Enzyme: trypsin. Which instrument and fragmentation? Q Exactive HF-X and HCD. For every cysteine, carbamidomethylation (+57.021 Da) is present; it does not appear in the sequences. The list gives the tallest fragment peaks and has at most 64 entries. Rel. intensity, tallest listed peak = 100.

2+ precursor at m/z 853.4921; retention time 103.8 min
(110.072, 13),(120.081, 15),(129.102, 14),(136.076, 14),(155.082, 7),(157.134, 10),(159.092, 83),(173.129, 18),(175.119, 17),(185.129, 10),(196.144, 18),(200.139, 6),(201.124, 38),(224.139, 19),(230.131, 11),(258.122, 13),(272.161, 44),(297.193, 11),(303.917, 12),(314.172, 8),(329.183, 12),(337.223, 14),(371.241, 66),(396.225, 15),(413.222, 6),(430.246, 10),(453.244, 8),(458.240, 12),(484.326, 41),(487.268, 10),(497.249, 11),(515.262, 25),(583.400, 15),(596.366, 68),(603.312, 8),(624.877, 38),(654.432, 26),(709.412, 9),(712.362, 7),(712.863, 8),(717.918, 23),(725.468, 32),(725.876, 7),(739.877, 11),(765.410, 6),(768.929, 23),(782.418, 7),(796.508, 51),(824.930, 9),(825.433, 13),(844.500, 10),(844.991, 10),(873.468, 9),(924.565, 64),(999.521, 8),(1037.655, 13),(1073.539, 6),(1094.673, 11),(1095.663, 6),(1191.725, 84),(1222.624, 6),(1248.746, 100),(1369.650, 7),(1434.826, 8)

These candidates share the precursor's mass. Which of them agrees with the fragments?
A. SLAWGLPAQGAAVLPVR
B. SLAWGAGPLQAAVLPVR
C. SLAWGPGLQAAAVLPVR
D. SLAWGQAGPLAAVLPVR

C, that is, SLAWGPGLQAAAVLPVR. Count of matched b and y ions: 16 for A, 16 for B, 21 for C and 16 for D.

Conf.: 99%
Peak labels: internal-GP (155.082) | internal-LA-CO (157.134) | Imm-W (159.092) | a2 (173.129) | y1 (175.119) | internal-LA (185.129) | b2 (201.124) | internal-AW-CO (230.131) | internal-AW (258.122) | b3 (272.161) | y3 (371.241) | internal-PGLQ (396.225) | a4 (430.246) | b4 (458.240) | y4 (484.326) | a5 (487.268) | b5-H2O (497.249) | b5 (515.262) | y5 (583.400) | y12(2+) (596.366) | y13(2+) (624.877) | y6 (654.432) | y14(2+) (717.918) | y7 (725.468) | b8 (782.418) | y8 (796.508) | y9 (924.565) | y10 (1037.655) | y11 (1094.673) | y12 (1191.725) | y13 (1248.746) | y14 (1434.826)